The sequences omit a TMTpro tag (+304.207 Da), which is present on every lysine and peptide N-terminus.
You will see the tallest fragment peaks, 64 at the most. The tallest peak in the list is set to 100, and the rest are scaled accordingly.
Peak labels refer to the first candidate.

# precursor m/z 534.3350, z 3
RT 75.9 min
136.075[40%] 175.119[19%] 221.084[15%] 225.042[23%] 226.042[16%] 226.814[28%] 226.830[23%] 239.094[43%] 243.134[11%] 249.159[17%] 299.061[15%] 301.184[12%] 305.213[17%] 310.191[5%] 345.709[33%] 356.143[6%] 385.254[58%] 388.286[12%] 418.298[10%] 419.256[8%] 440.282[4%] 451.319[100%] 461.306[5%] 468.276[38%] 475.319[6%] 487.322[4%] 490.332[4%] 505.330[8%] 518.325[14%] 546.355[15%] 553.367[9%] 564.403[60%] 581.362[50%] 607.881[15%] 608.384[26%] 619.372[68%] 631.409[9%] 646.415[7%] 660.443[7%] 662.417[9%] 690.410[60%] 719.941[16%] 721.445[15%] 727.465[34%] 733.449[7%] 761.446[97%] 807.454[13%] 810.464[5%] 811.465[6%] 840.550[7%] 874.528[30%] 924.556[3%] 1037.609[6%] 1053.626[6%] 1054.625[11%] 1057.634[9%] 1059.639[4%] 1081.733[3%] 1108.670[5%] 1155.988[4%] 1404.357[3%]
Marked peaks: Y immonium = 136.075, intact tag = 305.213, b1 = 418.298, y1 = 451.319, b2-H2O = 487.322, b2 = 505.330, y2 = 564.403, b3 = 619.372, a4 = 662.417, b4 = 690.410, y3 = 727.465, a5 = 733.449, b5 = 761.446, y4 = 840.550, b6 = 874.528
Proposed sequence: LSNAALYLK - high, 99%
PTMs: only the fixed ones; Molecular formula: C62[13C]14H127N13[15N]4O19; Share of listed intensity explained: 45%; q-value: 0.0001; From protein: Low specificity L-threonine aldolase protein (lta, Q6MM36); Location: 174-182; Precursor neutral mass: 1599.983 Da; Residues the ladder does not order: none

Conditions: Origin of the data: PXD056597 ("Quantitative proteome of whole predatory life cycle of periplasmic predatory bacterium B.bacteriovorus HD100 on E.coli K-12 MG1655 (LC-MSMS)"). Origin (species): Bdellovibrio bacteriovorus HD100. Recorded for this sample: strain: HD100 and K-12 MG1655; material: cell pellet; genotype: wild type; medium: Ca/HEPES buffer. The proteins had been digested by trypsin. Mass spectrometer used: Orbitrap Fusion Lumos.